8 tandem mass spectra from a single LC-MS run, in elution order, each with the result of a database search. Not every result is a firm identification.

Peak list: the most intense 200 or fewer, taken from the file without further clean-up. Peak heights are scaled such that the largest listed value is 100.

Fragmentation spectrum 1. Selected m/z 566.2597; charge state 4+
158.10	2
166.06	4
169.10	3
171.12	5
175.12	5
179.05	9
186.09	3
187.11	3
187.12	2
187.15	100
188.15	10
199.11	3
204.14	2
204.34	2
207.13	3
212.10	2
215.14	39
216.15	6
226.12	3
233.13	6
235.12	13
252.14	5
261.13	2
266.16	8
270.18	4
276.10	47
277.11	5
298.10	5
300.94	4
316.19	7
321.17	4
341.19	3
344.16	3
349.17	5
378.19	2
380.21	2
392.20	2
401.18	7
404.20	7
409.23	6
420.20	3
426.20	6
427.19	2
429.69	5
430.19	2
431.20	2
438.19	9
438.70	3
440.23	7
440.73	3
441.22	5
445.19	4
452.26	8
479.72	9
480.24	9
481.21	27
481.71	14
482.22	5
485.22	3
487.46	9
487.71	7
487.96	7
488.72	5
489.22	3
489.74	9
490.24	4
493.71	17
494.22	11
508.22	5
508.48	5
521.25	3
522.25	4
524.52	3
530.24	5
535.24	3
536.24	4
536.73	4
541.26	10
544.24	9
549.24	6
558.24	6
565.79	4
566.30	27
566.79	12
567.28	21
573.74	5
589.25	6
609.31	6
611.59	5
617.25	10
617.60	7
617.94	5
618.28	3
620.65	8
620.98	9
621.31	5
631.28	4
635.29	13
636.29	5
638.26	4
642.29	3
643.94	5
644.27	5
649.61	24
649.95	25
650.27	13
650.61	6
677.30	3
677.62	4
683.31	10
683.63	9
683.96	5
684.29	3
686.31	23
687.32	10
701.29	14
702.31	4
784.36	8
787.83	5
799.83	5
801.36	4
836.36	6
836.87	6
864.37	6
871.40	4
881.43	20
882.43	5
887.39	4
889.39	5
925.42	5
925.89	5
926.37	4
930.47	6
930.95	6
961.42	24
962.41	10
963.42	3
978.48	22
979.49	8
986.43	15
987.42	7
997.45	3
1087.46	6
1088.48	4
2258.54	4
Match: TLTPGGHAEHDGQPYC[Carbamidomethyl]HKPC[Carbamidomethyl] [high, 99%]
Modifications: carbamidomethylation on C16 and carbamidomethylation on C20 | Formula: C95H140N30O31S2 | Monoisotopic mass: 2260.9742 Da | From protein: Cysteine-rich protein 2 (CRIP2, P52943)
Annotated peaks:
179.05	y1
187.15	a2
188.15	a2 M+1
215.14	b2
216.15	b2 M+1
276.10	y2
277.11	y2 M+1
316.19	b3
404.20	y3
420.20	internal PGGHA
426.20	internal C[Carbamidomethyl]HK
452.26	b5-H2O
481.21	y7++
481.71	y7++ M+1
487.46	y17++++
487.71	y17++++ M+1
487.96	y17++++ M+2
521.25	b15+++
536.73	y8-NH3++
541.26	y4
573.74	y9++
617.25	y16+++
642.29	b13-H2O++
649.61	y17+++
649.95	y17+++ M+1
686.31	internal PYC[Carbamidomethyl]HK
687.32	internal PYC[Carbamidomethyl]HK M+1
701.29	y5
799.83	y13++
864.37	y6
961.42	y7

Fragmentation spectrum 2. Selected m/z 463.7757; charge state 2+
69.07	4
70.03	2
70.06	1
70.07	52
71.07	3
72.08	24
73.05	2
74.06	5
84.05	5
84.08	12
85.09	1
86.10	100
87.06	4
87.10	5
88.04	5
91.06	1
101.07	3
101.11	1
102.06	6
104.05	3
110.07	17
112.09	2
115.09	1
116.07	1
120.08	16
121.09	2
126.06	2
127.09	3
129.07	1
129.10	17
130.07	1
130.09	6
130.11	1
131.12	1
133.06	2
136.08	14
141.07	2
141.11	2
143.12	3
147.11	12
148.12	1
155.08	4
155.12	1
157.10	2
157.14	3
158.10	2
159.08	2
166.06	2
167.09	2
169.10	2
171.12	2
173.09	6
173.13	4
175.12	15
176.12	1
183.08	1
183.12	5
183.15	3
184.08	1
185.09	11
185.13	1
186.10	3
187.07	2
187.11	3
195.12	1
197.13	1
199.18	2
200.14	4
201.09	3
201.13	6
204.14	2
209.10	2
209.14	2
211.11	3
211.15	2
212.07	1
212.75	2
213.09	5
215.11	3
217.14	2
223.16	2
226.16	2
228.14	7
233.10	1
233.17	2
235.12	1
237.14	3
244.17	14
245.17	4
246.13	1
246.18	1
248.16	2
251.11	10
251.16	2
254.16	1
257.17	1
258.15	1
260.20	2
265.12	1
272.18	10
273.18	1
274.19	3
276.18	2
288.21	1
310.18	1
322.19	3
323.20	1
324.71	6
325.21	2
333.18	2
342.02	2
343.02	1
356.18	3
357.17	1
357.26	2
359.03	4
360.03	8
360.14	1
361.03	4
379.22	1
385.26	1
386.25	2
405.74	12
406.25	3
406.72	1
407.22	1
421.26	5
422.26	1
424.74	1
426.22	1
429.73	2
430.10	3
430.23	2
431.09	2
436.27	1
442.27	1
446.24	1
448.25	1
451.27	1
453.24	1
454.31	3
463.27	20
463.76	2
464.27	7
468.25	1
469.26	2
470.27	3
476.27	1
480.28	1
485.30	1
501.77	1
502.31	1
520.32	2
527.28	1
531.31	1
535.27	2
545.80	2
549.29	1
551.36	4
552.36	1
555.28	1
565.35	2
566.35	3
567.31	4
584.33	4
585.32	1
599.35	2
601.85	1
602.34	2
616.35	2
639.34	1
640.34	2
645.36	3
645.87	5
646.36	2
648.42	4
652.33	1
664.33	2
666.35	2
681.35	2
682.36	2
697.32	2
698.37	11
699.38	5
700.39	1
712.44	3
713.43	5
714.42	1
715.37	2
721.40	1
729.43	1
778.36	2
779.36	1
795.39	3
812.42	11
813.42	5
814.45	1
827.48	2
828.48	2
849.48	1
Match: VDLNVAAPK [medium, 65%]
Annotated peaks:
70.07	immonium P
71.07	immonium P M+1
72.08	immonium V
84.08	immonium K-NH3
85.09	immonium K-NH3 M+1
86.10	immonium L/I
87.06	immonium N
87.10	immonium L/I M+1
88.04	immonium D
101.11	immonium K
129.10	y1-H2O
130.09	y1-NH3
130.11	y1-H2O M+1
147.11	y1
148.12	y1 M+1
187.11	a2
215.11	b2
226.16	y2-H2O
244.17	y2
245.17	y2 M+1
310.18	b3-H2O
386.25	y4
599.35	y6
666.35	b7-NH3
712.44	y7
827.48	y8
828.48	y8 M+1

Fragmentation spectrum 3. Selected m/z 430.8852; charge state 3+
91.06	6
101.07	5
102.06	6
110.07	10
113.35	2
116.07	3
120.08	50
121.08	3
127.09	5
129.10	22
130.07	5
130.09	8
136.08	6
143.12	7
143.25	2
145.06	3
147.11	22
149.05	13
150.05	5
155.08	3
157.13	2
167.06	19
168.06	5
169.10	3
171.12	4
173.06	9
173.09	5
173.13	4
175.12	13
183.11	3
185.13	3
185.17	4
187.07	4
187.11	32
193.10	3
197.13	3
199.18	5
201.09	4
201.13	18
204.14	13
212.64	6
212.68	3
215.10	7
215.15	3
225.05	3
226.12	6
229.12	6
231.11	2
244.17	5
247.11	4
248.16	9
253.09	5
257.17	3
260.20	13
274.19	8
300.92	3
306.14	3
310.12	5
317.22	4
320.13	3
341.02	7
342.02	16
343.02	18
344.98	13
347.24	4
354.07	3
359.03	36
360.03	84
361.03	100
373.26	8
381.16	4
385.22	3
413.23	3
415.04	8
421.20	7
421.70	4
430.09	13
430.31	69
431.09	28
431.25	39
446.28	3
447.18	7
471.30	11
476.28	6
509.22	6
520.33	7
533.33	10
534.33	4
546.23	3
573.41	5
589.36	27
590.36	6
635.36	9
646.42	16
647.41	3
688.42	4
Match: DHQQFDFVVR [fairly high, 90%]
Modifications: none | Formula: C58H83N17O17 | Monoisotopic mass: 1289.6153 Da | From protein: Myotubularin-related protein 5 (SBF1, O95248)
Annotated peaks:
101.07	immonium Q
110.07	immonium H
120.08	immonium F
121.08	immonium F M+1
175.12	y1
253.09	b2
274.19	y2
373.26	y3
381.16	b3
509.22	b4
520.33	y4
635.36	y5

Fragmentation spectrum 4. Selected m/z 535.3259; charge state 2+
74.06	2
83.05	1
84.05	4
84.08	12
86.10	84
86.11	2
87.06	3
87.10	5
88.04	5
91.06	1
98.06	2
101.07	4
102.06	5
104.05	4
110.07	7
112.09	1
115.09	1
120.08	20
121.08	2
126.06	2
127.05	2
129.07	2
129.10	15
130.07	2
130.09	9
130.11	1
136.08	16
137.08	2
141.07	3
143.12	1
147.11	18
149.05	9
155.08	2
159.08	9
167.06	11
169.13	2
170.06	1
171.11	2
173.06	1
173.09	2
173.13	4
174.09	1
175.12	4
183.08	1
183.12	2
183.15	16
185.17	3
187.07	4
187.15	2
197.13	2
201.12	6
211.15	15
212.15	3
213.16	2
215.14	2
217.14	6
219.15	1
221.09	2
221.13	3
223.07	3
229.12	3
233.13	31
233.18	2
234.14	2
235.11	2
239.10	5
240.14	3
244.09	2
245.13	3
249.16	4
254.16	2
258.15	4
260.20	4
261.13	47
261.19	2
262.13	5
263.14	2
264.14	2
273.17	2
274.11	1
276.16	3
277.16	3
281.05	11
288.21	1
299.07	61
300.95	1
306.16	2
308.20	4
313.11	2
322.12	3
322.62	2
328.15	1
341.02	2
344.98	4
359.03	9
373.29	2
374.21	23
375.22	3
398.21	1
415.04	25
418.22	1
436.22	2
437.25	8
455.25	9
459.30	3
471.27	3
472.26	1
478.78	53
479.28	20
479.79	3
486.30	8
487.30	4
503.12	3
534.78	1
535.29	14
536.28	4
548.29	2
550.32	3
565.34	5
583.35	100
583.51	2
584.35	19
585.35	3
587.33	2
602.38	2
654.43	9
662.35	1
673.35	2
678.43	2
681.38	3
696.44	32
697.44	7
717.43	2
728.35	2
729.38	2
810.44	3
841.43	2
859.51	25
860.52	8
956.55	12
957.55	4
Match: IPYLPPLEK [high, 99%]
Modifications: none | Formula: C53H84N10O13 | Monoisotopic mass: 1068.6219 Da | From protein: U1 small nuclear ribonucleoprotein 70 kDa (SNRNP70, P08621)
Annotated peaks:
84.05	immonium E-H2O
84.08	immonium K-NH3
86.10	immonium L/I
87.10	immonium L/I M+1
102.06	immonium E
129.10	y1-H2O
130.09	y1-NH3
130.11	y1-H2O M+1
136.08	immonium Y
137.08	immonium Y M+1
147.11	y1
183.15	a2
211.15	b2
212.15	b2 M+1
233.13	internal PY-CO
249.16	internal YL-CO
258.15	y2-H2O
261.13	internal PY
262.13	internal PY M+1
276.16	y2
277.16	internal YL
308.20	internal LPP
374.21	b3
375.22	b3 M+1
437.25	internal PPLE
471.27	internal PYLP
478.78	y8++
479.28	y8++ M+1
479.79	y8++ M+2
486.30	y4
487.30	b4
565.34	y5-H2O
583.35	y5
584.35	y5 M+1
678.43	y6-H2O
696.44	y6
697.44	y6 M+1
859.51	y7
956.55	y8

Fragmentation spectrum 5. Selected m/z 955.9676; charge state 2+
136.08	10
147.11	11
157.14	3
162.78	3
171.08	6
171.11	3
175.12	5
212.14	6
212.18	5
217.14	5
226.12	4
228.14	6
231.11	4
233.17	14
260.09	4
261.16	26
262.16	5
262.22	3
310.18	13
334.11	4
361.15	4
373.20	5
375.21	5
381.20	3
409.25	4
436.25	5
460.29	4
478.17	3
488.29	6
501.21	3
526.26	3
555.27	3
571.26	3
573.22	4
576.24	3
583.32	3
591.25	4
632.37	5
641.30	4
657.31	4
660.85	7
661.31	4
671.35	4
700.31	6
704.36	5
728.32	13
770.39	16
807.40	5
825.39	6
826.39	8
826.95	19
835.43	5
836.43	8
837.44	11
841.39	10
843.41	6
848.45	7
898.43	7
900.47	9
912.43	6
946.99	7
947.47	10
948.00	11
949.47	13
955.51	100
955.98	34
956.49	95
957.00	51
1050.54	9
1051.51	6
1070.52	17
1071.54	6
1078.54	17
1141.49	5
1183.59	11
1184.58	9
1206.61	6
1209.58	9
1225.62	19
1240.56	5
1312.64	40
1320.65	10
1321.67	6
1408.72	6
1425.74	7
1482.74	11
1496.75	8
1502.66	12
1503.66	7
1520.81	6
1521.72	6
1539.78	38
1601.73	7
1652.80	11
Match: DGSMSLHLGNEVFDVYK [high, 99%]
Modifications: none | Formula: C84H127N21O28S | Monoisotopic mass: 1909.8880 Da | From protein: RNA polymerase-associated protein LEO1 (LEO1, Q8WVC0)
Annotated peaks:
136.08	immonium Y
147.11	y1
260.09	b3
310.18	y2
409.25	y3
478.17	b5
571.26	b11++
591.25	b6
660.85	y11++
671.35	y5
700.31	a7
728.32	b7
841.39	b8
898.43	y16++
1070.52	y9
1141.49	b11
1183.59	y10
1240.56	b12
1320.65	y11
1502.66	b14
1503.66	b14 M+1
1601.73	b15

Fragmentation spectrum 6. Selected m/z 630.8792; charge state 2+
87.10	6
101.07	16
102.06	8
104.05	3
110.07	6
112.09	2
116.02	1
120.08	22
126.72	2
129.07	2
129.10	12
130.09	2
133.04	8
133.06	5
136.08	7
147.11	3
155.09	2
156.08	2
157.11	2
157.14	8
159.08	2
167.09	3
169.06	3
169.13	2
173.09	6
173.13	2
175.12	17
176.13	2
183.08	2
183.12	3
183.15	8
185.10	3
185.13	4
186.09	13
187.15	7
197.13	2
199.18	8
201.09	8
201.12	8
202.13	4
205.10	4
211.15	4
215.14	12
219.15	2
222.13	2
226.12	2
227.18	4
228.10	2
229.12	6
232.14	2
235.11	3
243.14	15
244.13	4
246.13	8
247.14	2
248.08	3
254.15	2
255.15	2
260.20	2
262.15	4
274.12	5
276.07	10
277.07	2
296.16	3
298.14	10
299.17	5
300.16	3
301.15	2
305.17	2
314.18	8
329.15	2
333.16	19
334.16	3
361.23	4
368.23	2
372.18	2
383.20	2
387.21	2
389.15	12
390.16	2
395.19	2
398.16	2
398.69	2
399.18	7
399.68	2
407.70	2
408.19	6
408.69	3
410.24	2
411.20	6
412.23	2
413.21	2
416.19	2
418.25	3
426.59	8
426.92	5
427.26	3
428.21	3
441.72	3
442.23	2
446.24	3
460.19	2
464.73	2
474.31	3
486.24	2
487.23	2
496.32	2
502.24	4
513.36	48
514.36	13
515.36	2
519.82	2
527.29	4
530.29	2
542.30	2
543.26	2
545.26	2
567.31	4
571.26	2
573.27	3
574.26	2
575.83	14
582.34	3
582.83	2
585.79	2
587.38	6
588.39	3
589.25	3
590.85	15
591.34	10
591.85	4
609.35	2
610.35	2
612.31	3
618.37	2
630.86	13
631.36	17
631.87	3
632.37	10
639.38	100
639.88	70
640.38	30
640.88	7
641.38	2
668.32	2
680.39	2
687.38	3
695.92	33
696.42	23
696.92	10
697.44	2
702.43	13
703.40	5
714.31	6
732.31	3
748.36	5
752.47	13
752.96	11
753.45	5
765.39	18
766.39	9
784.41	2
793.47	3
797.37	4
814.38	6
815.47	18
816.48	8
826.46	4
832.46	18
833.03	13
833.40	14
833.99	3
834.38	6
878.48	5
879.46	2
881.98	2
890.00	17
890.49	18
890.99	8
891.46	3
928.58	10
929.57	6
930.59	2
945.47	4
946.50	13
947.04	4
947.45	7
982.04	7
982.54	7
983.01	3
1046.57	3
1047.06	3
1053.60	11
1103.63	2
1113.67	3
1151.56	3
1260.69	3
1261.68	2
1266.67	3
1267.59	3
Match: FGQILDILVSR [fairly high, 90%]
Modifications: none | Formula: C58H97N15O16 | Monoisotopic mass: 1259.7238 Da | From protein: U1 small nuclear ribonucleoprotein A (SNRPA, P09012)
Annotated peaks:
101.07	immonium Q
112.09	immonium R-NH3
120.08	immonium F
157.11	y1-H2O
175.12	y1
176.13	y1 M+1
205.10	b2
262.15	y2
305.17	a3
333.16	b3
361.23	y3
418.25	a4
446.24	b4
474.31	y4
519.82	y9-H2O++
542.30	b5-NH3
587.38	y5
588.39	y5 M+1
702.43	y6
928.58	y8
1113.67	y10

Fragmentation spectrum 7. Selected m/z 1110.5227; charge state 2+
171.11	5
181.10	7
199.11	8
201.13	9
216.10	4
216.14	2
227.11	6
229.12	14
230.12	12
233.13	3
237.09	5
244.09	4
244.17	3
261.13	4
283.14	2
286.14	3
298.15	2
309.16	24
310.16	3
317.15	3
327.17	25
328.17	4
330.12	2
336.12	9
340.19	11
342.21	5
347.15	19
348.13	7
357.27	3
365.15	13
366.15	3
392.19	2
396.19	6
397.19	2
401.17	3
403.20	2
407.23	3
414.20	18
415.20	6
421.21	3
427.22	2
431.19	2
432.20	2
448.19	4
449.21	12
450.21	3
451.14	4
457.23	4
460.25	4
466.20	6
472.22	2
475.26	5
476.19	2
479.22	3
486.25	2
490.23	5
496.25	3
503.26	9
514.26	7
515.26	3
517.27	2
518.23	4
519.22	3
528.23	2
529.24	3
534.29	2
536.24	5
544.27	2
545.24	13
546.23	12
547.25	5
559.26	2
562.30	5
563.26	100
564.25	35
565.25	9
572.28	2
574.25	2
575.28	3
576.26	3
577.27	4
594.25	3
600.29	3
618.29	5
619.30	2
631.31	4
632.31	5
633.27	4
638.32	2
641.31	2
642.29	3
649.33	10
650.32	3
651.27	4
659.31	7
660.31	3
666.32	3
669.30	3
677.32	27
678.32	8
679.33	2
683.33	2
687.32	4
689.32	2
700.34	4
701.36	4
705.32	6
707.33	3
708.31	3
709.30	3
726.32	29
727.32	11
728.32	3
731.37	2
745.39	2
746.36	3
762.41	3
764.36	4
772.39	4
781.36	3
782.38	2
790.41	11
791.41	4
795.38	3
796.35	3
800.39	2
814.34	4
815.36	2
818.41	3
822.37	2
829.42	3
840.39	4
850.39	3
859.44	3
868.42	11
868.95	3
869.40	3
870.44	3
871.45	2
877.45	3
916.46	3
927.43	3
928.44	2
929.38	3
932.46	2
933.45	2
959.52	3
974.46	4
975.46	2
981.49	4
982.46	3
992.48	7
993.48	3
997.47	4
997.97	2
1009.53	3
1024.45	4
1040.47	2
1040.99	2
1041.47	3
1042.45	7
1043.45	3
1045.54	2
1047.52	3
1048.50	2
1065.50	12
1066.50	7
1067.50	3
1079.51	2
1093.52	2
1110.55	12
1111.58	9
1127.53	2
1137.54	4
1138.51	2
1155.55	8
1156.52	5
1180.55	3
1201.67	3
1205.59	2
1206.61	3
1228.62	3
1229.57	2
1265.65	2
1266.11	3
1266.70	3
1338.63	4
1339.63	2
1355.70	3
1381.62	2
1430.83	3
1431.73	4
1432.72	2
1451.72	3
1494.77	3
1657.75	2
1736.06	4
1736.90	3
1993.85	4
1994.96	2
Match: unknown

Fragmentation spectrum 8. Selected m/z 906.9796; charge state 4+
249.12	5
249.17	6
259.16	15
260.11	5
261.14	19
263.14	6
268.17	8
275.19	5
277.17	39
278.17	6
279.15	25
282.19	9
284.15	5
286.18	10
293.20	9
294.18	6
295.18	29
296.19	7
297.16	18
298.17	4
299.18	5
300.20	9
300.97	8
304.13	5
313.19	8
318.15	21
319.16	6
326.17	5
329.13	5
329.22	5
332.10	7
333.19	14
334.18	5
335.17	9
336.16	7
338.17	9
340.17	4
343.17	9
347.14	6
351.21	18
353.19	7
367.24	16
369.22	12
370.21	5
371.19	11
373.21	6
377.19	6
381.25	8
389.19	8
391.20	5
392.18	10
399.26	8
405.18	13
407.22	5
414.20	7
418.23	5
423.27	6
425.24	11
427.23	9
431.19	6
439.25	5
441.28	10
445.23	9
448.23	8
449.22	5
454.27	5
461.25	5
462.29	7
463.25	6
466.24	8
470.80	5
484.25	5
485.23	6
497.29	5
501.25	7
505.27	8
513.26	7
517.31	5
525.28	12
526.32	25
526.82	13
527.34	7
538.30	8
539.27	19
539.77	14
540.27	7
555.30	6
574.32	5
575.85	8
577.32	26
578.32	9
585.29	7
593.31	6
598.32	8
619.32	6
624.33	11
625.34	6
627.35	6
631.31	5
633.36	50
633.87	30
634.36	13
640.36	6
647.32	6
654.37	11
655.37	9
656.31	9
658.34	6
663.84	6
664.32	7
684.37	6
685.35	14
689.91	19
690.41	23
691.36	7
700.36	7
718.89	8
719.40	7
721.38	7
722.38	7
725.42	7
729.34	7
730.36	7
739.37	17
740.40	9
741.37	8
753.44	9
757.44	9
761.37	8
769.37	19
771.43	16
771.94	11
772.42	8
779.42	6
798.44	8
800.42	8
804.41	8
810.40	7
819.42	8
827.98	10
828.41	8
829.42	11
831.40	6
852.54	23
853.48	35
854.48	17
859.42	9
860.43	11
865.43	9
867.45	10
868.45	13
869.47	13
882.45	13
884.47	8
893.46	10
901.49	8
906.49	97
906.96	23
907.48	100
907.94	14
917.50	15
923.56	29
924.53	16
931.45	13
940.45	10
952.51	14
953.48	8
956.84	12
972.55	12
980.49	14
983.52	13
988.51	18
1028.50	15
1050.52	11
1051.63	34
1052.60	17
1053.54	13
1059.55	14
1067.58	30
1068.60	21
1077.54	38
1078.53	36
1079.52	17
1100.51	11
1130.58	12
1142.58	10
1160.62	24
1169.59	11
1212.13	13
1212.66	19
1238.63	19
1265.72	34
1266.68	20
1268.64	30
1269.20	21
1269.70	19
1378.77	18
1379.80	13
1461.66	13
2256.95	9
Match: VVSLKPEVAQVDLYILGQADHFIGNC[Carbamidomethyl]VSSFTAF [fairly high, 90%]
Modifications: carbamidomethylation on C26 | Formula: C166H254N40O49S | Monoisotopic mass: 3623.8334 Da | From protein: GDP-fucose protein O-fucosyltransferase 1 (POFUT1, Q9H488)
Annotated peaks:
268.17	b3-H2O
286.18	b3
338.17	y3
381.25	b4-H2O
399.26	b4
462.29	b9++
517.31	b10-H2O++
526.32	b10++
526.82	b10++ M+1
575.85	b11++
633.36	b12++
633.87	b12++ M+1
689.91	b13++
690.41	b13++ M+1
753.44	b7
771.43	b14++
771.94	b14++ M+1
827.98	b15++
852.54	b8
923.56	b9
1051.63	b10
1212.13	b22++
1265.72	b12

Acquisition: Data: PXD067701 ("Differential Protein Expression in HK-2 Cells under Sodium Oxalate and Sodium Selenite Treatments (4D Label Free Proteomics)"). The sample material stems from Homo sapiens. Sample details: strain: HK-2; material: cells. Peptides were produced with trypsin as the protease. Recorded with HCD fragmentation (instrument: Q Exactive).